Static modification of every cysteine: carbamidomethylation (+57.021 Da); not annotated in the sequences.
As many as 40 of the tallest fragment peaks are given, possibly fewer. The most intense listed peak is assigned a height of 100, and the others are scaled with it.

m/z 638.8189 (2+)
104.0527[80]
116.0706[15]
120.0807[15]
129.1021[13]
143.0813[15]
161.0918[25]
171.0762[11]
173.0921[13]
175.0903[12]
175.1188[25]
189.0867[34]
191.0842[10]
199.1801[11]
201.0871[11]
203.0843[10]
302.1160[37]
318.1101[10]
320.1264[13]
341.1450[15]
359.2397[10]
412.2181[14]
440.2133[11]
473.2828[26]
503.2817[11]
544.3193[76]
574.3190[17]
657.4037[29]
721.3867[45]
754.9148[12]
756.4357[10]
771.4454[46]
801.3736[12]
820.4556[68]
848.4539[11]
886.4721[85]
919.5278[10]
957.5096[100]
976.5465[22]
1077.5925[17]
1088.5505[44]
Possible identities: {"STMADNLANALR": "99%"}
Mods: none
Calculated monoisotopic mass: 1275.6241 Da
Error: -0.7 ppm
Share of listed intensity explained: 64%
Cleavages seen: 9 of 11
Peak assignments: 104.0527: Imm-M | 161.0918: a2 | 171.0762: b2-H2O | 175.0903: internal MA-CO | 175.1188: y1 | 189.0867: b2 | 203.0843: internal MA | 302.1160: b3-H2O | 318.1101: internal MAD | 320.1264: b3 | 359.2397: y3 | 473.2828: y4 | 544.3193: y5 | 657.4037: y6 | 771.4454: y7 | 886.4721: y8 | 957.5096: y9 | 1088.5505: y10
Likely interfering peptide: EATGVVFAGIADK (2+, m/z 639.34): 201.0871: b2 | 503.2817: y5 | 574.3190: y6 | 721.3867: y7 | 820.4556: y8 | 919.5278: y9 | 976.5465: y10 | 1077.5925: y11

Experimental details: The digestion used trypsin. Data were collected with HCD fragmentation on Orbitrap Exploris 480.